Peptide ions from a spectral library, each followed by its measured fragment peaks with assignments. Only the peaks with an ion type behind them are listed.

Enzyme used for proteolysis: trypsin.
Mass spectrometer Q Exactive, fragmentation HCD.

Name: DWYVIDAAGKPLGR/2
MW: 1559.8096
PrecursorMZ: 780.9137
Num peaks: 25
136.08 29 immonium Y
159.09 5 immonium W
175.12 7 y1
186.12 4 int GK
235.14 9 int YV-CO
263.14 7 int YV
274.12 35 a2
284.10 12 b2-H2O
302.11 100 b2
442.28 29 y4
442.75 3 y9++
465.18 61 b3
491.25 4 int YVID
499.29 8 y10++
548.83 9 y11++
564.25 15 b4
570.37 7 y5
627.39 23 y6
630.36 12 y12++
698.43 20 y7
769.47 35 y8
884.49 52 y9
997.58 65 y10
1096.65 31 y11
1259.71 14 y12
Match confidence: 0.99

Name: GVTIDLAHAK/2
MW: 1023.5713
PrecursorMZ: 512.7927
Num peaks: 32
72.08 23 immonium V
74.06 16 immonium T
84.08 6 immonium K-NH3
86.10 22 immonium L/I
110.07 20 immonium H
129.10 100 a2
130.09 3 y1-NH3
147.11 6 y1
157.10 36 b2
185.13 2 int LA
187.14 59 int TI-CO
201.12 3 y2-NH3
209.10 12 int AH
215.14 9 int TI
218.15 8 y2
240.13 14 b3-H2O
258.14 18 b3
280.14 2 int AHA
322.19 3 int LAH
330.17 5 int TID
337.20 2 y3-H2O
353.22 3 b4-H2O
355.21 18 y3
384.22 3 y7++
409.22 3 y4-NH3
426.24 11 y4
434.75 3 y8++
437.21 8 int DLAH
539.33 13 y5
654.36 41 y6
767.44 13 y7
868.49 16 y8
Match confidence: 0.99

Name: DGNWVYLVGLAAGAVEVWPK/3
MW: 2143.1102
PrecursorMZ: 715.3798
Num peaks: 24
159.09 46 immonium W
200.10 13 int AAG
226.15 8 y2-H2O
228.13 8 int GAV
242.15 12 int GLA
244.17 100 y2
263.14 9 int VY
270.18 10 int LVG
287.10 42 b3
357.18 17 int GAVE
376.22 14 int VYL
430.25 38 y3
445.18 13 a4
473.18 13 b4
555.22 9 b5-NH3
572.24 16 b5
658.35 15 y5
757.42 30 y6
885.48 43 y8
956.52 39 y9
987.46 14 b9-NH3
1004.48 9 b9
1027.56 12 y10
1028.56 13 y10 iso1
Match confidence: 0.99

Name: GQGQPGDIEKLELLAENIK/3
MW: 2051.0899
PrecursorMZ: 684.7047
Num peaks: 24
147.11 18 y1
169.06 55 b2-NH3
186.09 100 b2
215.14 12 int IE-CO
225.10 13 b3-H2O
226.08 14 b3-NH3
243.11 31 b3
243.13 12 int IE
260.20 13 y2
270.11 49 int PGD
354.14 17 b4-NH3
374.24 17 y3
383.19 16 int PGDI
512.23 22 int PGDIE
574.32 32 y5
640.33 18 int PGDIEK
687.40 25 y6
800.49 19 y7
841.47 75 y15++
841.97 96 y15++ iso1
929.53 28 y8
1042.61 22 y9
1170.71 14 y10
1299.75 11 y11
Match confidence: 0.99

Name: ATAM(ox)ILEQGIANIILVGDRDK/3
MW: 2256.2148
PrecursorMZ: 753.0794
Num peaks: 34
155.08 36 b2-H2O
173.09 13 b2
186.09 19 int QG
219.08 52 int AM(ox)
226.12 58 b3-H2O
244.13 21 b3
299.17 29 int QGI
320.13 18 int TAM(ox)
332.16 27 int AM(ox)I
373.15 22 b4-H2O
374.21 12 int M(ox)IL
391.16 46 b4
418.24 34 y3
428.21 13 int LEQG
440.25 16 b5-CH4SO
476.25 14 a5
486.24 13 b5-H2O
504.25 21 b5
590.29 100 y5
692.40 14 y13++
747.92 19 y14-NH3++
756.43 17 y14++
820.95 22 y15++
821.45 27 y15++ iso1
877.49 33 y16++
877.99 39 y16++ iso1
915.52 87 y8
931.45 15 b9
934.03 17 y17++
934.54 21 y17++ iso1
1028.61 21 y9
1142.65 37 y10
1213.69 59 y11
1383.79 25 y13
Match confidence: 0.95

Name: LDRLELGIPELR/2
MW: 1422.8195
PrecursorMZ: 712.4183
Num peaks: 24
102.06 9 immonium E
158.09 7 y1-NH3
175.12 53 y1
201.12 6 a2
215.14 10 int LE-CO
227.10 12 int PE
229.12 7 b2
243.13 7 int LE
271.18 10 y2-NH3
288.20 100 y2
368.19 14 b3-NH3
385.22 13 b3
497.27 21 y4-NH3
514.30 20 y4
598.36 63 y10++
627.35 8 b5
684.41 11 y6
797.49 18 y7
882.54 13 a8
908.52 6 y8-H2O
910.54 20 b8
926.53 11 y8
1039.62 14 y9
1136.63 42 b10
Match confidence: 0.99